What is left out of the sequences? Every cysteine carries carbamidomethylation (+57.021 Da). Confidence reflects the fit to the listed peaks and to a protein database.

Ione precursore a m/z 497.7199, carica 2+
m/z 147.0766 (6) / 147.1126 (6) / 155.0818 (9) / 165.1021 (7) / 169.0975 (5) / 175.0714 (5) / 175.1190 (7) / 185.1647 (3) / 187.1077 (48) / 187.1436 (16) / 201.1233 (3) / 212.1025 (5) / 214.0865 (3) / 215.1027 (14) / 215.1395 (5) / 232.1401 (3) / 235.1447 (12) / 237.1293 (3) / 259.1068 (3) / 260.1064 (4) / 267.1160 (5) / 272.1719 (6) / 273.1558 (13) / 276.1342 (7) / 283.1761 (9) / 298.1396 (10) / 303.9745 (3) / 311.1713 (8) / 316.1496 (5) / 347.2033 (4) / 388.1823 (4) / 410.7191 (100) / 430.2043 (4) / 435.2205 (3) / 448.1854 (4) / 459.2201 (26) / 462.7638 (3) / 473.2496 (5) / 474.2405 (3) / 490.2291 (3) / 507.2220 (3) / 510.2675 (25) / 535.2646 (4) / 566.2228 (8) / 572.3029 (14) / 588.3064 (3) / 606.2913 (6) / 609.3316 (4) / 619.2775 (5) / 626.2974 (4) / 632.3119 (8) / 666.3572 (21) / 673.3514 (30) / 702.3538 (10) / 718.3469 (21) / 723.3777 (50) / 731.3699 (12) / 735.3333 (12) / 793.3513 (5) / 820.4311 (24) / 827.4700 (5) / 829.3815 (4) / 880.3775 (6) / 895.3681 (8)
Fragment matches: 147.1126 [y1], 507.2220 [y4], 606.2913 [y5], 735.3333 [y6], 895.3681 [y7], 448.1854 [y7²⁺], 260.1064 [b2]
Ranking:
1) VCEVDNMK (prob. 90%)
Modifications: only the fixed ones
Formula: C39H67N11O15S2
Matched intensity: 6%
Backbone bonds with an ion: 5 of 7
Organism: Bos taurus
Residues whose order the peaks leave open: D5-M7

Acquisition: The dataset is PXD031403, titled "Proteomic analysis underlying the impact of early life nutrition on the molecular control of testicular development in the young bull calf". Source species: Bos taurus. Proteolysis was carried out with trypsin. Spectra were acquired by HCD fragmentation; the instrument was Q Exactive.